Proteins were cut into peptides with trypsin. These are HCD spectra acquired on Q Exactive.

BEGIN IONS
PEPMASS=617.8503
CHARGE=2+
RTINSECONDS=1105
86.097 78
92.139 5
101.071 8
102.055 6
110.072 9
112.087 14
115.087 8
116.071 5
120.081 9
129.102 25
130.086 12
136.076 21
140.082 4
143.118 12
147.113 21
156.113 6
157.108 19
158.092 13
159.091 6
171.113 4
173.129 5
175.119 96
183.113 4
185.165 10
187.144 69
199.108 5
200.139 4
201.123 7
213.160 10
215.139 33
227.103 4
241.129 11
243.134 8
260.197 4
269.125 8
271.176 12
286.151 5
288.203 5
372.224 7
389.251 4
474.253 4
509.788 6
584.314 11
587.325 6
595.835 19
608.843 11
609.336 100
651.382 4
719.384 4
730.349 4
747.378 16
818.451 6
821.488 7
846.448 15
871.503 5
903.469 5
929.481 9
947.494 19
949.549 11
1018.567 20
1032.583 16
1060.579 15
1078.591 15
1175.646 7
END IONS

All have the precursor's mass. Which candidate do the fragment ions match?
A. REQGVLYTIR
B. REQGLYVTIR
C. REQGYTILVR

Candidate B, REQGLYVTIR. Looking at matched b and y ions, we get 11 for A, 14 for B and 6 for C.

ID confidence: very high
Explained peaks: 86.10 [immonium L/I], 101.07 [immonium Q], 102.06 [immonium E], 112.09 [immonium R-17], 136.08 [immonium Y], 143.12 [internal GL-28], 157.11 [y1-18], 158.09 [y1-17], 171.11 [internal GL], 173.13 [internal VT-28], 175.12 [y1], 183.11 [internal VT-18], 187.14 [internal TI-28], 201.12 [internal VT], 215.14 [internal TI], 269.13 [b2-17], 271.18 [y2-17], 286.15 [b2], 288.20 [y2], 372.22 [y3-17], 389.25 [y3], 474.25 [b8^2+], 584.31 [b5], 608.84 [p-18^2+], 609.34 [p-17^2+], 651.38 [y5], 719.38 [a6], 730.35 [b6-17], 747.38 [b6], 818.45 [a7], 821.49 [y7], 846.45 [b7], 929.48 [b8-18], 947.49 [b8], 949.55 [y8], 1032.58 [a9], 1060.58 [b9], 1078.59 [y9]